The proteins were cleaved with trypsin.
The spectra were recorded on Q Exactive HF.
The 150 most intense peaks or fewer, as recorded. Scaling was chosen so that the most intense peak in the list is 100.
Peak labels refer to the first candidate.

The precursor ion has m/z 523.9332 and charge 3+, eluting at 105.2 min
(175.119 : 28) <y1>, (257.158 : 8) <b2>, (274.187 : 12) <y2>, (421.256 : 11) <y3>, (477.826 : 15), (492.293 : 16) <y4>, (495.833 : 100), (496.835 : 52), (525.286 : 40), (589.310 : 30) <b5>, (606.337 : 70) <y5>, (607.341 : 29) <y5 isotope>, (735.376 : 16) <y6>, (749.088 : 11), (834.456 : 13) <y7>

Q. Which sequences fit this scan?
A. {"KQQFGM[Oxidation]VENAFVR": 0.99}